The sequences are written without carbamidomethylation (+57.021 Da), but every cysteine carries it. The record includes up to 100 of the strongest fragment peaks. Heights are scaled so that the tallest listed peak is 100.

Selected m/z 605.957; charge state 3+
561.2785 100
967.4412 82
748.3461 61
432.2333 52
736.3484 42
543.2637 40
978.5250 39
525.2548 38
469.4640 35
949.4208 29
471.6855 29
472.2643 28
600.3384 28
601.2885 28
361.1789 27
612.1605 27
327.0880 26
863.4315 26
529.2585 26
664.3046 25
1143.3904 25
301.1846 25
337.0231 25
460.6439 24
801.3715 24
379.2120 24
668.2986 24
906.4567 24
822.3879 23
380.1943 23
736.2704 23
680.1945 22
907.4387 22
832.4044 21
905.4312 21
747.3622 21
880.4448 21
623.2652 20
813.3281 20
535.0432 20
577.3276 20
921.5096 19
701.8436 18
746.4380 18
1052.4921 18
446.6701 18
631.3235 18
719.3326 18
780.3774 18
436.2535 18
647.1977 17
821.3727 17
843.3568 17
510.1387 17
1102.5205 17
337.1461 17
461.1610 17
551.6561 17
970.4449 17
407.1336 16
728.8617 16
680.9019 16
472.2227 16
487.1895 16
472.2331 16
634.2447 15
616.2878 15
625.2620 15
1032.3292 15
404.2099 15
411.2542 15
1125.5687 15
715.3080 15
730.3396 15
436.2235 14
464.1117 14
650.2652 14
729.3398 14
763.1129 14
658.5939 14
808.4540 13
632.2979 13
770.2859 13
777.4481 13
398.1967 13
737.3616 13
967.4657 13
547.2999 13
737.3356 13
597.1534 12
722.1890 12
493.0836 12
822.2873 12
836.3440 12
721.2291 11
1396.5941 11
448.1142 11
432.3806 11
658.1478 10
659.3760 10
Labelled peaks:
  432.2333 y3
  561.2785 y4
  747.3622 y5
  967.4412 y7
  737.3616 y12^2
  801.3715 y13^2
  736.3484 b7
  906.4567 b9
  543.2637 y4-H2O
  729.3398 y5-H2O
  730.3396 y5-NH3
  949.4208 y7-H2O
  436.2235 b4-H2O
  719.3326 b7-NH3
  832.4044 b8-NH3
  1052.4921 b10-NH3
What it could be:
  ITQE(-18.01)PQGLGYWEAWR	50%
  IT(-18.01)QEPQGLGYWEAWR	30%
  another sequence or form	20%
Same sequence; the site is what is uncertain.
Measured neutral mass: 1814.849 Da

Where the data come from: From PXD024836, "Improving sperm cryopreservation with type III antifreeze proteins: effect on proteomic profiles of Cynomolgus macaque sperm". Recorded for this sample: organism: Macaca fascicularis; material: sperm. The proteins were cleaved with trypsin. Run on timsTOF Pro.